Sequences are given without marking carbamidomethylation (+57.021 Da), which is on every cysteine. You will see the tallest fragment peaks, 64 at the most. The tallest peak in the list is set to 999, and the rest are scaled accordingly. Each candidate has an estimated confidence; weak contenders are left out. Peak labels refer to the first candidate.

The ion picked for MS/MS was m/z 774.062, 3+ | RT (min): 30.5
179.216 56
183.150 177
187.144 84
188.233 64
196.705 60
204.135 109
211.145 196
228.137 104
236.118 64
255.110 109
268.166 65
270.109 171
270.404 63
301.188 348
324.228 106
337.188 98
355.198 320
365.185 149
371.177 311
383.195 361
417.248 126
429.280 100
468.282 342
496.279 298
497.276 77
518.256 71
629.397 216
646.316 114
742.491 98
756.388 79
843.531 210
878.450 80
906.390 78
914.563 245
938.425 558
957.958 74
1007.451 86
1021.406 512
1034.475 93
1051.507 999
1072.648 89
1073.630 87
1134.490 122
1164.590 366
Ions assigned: 1021.406: b9, 301.188: y3, 371.177: b3, 914.563: y9, 629.397: y6, 843.531: y8, 1134.490: b10, 204.135: y2, 429.280: y4, 742.491: y7, 1072.648: y11
Candidate peptides:
  CPIFSDGEDINGTATISLKPGK: 90%
Intensity explained: 29% | Bonds covered: 11 of 21 | Observed mass: 2319.164 Da | Order not fixed by the main ion series: C1-I3, F4-D9, G12-T13, S17-L18, G21-K22

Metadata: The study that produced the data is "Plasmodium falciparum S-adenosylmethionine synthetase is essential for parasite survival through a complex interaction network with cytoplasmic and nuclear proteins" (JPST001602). The sample: organism: Plasmodium falciparum; strain: NF54; extract: streptavidin pull-down of biotinylated proteins; method: nanoLC-MS/MS Orbitrap Exploris 480 DDA positive mode. The protease used was trypsin. How were the ions fragmented? By HCD.